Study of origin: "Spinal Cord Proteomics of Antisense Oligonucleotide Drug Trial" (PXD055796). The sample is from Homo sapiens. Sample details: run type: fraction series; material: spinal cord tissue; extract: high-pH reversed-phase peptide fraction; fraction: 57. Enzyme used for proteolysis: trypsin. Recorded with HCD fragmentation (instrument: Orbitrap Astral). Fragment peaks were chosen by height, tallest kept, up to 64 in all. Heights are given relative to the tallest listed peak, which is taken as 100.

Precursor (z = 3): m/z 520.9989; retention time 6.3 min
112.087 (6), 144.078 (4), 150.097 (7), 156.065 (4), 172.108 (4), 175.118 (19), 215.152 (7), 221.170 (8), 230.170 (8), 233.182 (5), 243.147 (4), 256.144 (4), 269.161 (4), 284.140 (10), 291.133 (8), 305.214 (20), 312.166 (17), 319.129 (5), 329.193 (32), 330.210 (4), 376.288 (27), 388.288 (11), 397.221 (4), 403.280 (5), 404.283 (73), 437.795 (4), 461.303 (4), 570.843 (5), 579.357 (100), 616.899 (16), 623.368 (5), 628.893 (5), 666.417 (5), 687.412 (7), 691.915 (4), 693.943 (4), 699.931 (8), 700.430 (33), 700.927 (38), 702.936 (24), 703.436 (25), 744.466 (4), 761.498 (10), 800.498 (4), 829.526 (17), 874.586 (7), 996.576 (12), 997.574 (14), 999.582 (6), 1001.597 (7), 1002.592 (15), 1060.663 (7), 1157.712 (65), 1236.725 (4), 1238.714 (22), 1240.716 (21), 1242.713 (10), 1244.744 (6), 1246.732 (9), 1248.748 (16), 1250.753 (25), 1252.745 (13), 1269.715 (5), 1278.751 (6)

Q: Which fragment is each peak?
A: [(175.118, "y1+"), (329.193, "y3+"), (761.498, "y4+"), (874.586, "y5+"), (437.795, "y5++"), (1060.663, "y6+"), (1157.712, "y7+"), (579.357, "y7++"), (404.283, "b1+"), (687.412, "b3+"), (800.498, "b4+"), (616.899, "b5++"), (693.943, "b7++"), (312.166, "y3-NH3+"), (744.466, "y4-NH3+"), (570.843, "y7-NH3++"), (376.288, "a1+"), (256.144, "int PW-CO"), (284.140, "int PW"), (397.221, "int PWL"), (829.526, "int PWLK[+304.2071]"), (112.087, "immonium R-NH3"), (305.214, "whole tag")]

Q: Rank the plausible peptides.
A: [+304.2071]-VPWLK[+304.2071]PGR
Confidence: almost certain

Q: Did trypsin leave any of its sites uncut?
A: Missed sites: 0.

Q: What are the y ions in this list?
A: y1, y3, y4, y5, y6 and y7.

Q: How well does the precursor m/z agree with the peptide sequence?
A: m/z (calc) = 521.0005; error = -3.1 ppm.